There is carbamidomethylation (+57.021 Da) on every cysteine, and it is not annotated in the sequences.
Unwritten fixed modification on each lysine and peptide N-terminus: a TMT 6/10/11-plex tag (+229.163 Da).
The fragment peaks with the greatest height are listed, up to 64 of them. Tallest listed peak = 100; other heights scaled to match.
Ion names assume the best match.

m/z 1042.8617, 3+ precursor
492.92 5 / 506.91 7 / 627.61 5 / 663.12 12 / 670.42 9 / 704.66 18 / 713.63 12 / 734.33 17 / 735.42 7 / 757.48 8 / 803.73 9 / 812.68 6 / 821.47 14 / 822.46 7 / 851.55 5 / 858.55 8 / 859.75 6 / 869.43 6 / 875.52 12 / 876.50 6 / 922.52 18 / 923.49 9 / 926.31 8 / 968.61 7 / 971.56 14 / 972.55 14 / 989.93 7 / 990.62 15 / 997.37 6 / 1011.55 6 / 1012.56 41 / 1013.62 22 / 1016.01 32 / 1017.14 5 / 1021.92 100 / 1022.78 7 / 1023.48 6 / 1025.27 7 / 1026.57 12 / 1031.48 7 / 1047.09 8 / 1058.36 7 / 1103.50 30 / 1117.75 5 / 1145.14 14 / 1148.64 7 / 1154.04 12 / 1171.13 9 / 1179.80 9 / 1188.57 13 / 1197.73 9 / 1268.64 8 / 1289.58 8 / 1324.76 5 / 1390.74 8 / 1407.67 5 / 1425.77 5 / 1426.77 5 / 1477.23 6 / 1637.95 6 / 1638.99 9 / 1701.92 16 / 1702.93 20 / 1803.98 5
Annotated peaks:
b7++: 506.91
b10++: 627.61
b11++: 663.12
b12++: 713.63
y6: 734.33
y6 iso1: 735.42
b14++: 812.68
y7: 821.47
y7 iso1: 822.46
y15++: 851.55
b6-NH3: 858.55
b6: 875.52
b6 iso1: 876.50
y8: 922.52
y8 iso1: 923.49
b16++: 926.31
b17++: 989.93
b7: 1012.56
b7 iso1: 1013.62
y20++: 1058.36
b19++: 1103.50
y21-H2O++: 1117.75
y10: 1148.64
b20++: 1154.04
b23++: 1289.58
b11: 1324.76
y12: 1390.74
b12-H2O: 1407.67
b12: 1425.77
b12 iso1: 1426.77
y15: 1701.92
y15 iso1: 1702.93
Top candidate: FAGQNQHPSGATPTLNQLLTSPSPM[+15.9949]MR 0.50 or FAGQNQHPSGATPTLNQLLTSPSPMM[+15.9949]R 0.45
Protein match: AT-rich interactive domain-containing protein 1B (ARID1B, Q8NFD5)
Species: Homo sapiens
Neutral mass: 3125.563 Da

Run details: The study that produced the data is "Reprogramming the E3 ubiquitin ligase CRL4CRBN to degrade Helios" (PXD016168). Sample species: Homo sapiens. Sample details: run type: fraction series; strain: Jurkat; material: cells; health: T-cell acute lymphoblastic leukemia cell line; time: 4 hours; tmt channels: vehicle (DMSO) x3, ALV1 1 µM, ALV2 1 µM; fraction: 19. The protein sample was treated with trypsin for digestion. The mass spectrometer used was Orbitrap Fusion Lumos, with CID as the fragmentation method. The fragment scans are low resolution (about ±0.5 m/z).